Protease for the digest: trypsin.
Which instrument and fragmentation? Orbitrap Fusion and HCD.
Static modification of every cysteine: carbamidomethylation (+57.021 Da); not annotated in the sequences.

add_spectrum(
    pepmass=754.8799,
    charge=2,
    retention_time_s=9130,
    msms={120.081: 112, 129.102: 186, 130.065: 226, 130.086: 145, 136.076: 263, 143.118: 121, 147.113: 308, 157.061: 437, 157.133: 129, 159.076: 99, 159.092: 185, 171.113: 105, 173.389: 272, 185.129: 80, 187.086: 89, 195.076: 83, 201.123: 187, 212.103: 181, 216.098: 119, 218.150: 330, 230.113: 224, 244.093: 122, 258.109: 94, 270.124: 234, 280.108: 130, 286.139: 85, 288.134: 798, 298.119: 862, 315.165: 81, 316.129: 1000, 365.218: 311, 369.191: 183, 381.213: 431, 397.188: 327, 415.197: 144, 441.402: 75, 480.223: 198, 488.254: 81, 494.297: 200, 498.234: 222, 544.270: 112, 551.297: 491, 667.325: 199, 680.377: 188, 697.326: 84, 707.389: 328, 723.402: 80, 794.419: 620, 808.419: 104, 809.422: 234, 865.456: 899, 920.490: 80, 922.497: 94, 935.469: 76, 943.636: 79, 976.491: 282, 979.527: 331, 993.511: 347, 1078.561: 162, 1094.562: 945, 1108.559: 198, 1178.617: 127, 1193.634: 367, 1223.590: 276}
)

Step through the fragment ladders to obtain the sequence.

Precursor m/z 754.8799, charge 2+, neutral mass 1507.745 Da.

The y ions, taken from the C-terminus, build up from water plus a proton (19.018):
y1 147.113: +128.095 = K
y2 218.150: +71.037 = A
y3 365.218: +147.068 = F
y4 551.297: +186.079 = W
y 707.389: +156.092 = possibly R, or G + V
y 794.419: +87.030 = S
y 865.456: +71.037 = A
y 993.511: +128.055 = Q
y 1094.562: +101.051 = T
y 1193.634: +99.072 = V
From the last y ion up to MH+: 315.12 = possibly E + W

b series, read from the N-terminus, beginning at a proton (1.007):
b2 316.129: +315.122 = possibly E + W
b3 415.197: +99.068 = V

That gives [gap 315.122]VTQAS[gap 156.092]WFAK; these steps do not settle the rest.

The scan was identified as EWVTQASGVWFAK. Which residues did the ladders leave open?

EW weighs 315.122, for the gap of 315.122.
GV weighs 156.090, for the gap of 156.092.
Whole peptide: calculated 1507.746 Da, measured 1507.745.

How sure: confident, 99%
What each peak is:
mz,ion
316.13,b2
1094.56,y10
865.46,y8
298.12,b2-18
288.13,a2
794.42,y7
551.30,y4
1193.63,y11
993.51,y9
218.15,y2
707.39,y6
397.19,b3-18
365.22,y3
147.11,y1
976.49,y9-17
230.11,internal TQ
498.23,b4-18
201.12,y2-17
129.10,y1-18
159.09,imm. W
212.10,internal TQ-18
130.09,y1-17
415.20,b3
216.10,internal ASG
120.08,imm. F
159.08,internal AS
697.33,b6-18
315.17,internal ASGV
488.25,y9-18^2